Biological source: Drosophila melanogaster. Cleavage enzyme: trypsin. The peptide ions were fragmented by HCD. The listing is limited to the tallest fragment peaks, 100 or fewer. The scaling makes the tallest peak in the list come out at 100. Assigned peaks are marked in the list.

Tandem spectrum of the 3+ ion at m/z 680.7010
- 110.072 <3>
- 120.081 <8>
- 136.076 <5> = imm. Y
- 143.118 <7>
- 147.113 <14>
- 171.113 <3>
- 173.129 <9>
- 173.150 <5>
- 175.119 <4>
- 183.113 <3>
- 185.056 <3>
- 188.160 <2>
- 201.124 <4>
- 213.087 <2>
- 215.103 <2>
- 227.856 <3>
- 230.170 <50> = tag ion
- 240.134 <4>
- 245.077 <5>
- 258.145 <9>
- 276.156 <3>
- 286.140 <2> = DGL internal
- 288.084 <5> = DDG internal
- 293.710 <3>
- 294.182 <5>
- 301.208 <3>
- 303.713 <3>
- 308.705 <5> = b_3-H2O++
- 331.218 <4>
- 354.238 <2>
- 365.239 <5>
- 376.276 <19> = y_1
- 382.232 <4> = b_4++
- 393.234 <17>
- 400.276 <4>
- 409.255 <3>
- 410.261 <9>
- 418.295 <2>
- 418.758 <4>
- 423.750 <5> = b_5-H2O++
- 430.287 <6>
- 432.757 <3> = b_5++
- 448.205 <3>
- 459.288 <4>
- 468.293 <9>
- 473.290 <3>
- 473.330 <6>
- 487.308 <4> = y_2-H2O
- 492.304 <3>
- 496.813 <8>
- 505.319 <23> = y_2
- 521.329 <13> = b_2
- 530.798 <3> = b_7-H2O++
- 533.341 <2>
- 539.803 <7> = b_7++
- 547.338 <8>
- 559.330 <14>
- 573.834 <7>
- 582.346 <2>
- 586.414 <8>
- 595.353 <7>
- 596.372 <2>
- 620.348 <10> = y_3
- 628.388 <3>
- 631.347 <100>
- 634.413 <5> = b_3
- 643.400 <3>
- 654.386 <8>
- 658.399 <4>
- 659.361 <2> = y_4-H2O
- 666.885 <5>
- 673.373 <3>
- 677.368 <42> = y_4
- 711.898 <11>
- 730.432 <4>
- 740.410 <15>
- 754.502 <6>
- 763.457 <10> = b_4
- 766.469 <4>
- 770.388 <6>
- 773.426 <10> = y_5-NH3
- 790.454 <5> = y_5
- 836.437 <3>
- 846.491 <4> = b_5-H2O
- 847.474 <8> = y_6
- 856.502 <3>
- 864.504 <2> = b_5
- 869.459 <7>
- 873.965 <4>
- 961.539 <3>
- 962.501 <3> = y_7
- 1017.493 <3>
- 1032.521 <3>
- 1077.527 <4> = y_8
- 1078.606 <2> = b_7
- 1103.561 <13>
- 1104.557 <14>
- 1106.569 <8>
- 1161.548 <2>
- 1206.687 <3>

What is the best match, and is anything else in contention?
#1 YK(tmt)IETVDDGLGDEK(tmt) (99%)

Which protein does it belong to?
Modifier of mdg4 (mod(mdg4), Q86B87), residues 159 to 172 (shared; other genes: 1).

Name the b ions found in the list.
b2, b3, b4, b5 and b7.

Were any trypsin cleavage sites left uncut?
The missed-cleavage count is 1, with no cut after K2.